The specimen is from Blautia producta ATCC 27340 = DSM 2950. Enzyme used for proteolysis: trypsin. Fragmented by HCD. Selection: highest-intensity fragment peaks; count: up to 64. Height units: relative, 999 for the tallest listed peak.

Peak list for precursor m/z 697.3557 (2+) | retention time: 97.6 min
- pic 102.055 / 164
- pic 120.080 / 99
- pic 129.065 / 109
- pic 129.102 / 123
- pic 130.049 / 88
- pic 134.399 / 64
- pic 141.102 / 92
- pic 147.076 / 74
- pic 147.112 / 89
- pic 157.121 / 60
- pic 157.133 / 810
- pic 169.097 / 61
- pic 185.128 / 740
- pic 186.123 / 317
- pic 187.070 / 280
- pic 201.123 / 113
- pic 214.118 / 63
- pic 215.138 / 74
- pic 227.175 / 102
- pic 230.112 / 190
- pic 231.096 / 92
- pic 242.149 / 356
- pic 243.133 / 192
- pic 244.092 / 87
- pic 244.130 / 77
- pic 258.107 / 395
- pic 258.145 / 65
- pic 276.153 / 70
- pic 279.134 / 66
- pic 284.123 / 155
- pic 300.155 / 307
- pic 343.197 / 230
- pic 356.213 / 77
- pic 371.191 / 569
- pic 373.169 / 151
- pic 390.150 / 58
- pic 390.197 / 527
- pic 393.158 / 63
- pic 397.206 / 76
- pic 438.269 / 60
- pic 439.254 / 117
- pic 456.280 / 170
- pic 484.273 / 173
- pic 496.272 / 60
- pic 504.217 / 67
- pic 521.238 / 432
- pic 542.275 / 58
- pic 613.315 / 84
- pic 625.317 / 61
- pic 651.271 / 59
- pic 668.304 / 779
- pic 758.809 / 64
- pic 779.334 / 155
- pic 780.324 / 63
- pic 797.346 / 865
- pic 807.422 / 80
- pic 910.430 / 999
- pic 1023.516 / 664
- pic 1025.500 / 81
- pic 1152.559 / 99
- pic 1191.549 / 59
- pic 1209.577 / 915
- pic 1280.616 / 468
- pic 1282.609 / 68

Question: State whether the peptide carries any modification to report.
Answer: No reportable modification.

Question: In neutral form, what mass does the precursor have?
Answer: That works out to 1392.697 Da: (m/z − 1.00728) × 2.

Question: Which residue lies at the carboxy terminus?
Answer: The residue is lysine (K).

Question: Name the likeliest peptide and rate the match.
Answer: {"IAGELLEFMNEK": "99%"}

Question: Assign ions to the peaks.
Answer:
m/z 147.112: y1
m/z 276.153: y2
m/z 390.197: y3
m/z 521.238: y4
m/z 668.304: y5
m/z 797.346: y6
m/z 910.430: y7
m/z 1023.516: y8
m/z 1152.559: y9
m/z 1209.577: y10
m/z 1280.616: y11
m/z 185.128: b2
m/z 242.149: b3
m/z 371.191: b4
m/z 484.273: b5
m/z 129.102: y1-H2O
m/z 258.145: y2-H2O
m/z 373.169: y3-NH3
m/z 779.334: y6-H2O
m/z 780.324: y6-NH3
m/z 157.133: a2
m/z 343.197: a4
m/z 456.280: a5
m/z 129.065: int(AG)
m/z 187.070: int(GE)
m/z 215.138: int(EL-CO)
m/z 227.175: int(LL)
m/z 243.133: int(EL)
m/z 244.092: int(NE)
m/z 258.107: int(AGE)
m/z 300.155: int(GEL)
m/z 393.158: int(FMN)
m/z 102.055: imm(E)
m/z 120.080: imm(F)

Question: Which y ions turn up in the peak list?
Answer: y1, y2, y3, y4, y5, y6, y7, y8, y9, y10 and y11.

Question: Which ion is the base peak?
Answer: m/z: 910.430 | Ion: y7 | Description: the last 7 residues (LEFMNEK), charge 1+

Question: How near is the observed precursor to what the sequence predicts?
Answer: The mass error is +0.7 ppm, as the calculated m/z is 697.3552.

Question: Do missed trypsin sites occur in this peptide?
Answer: No site was missed.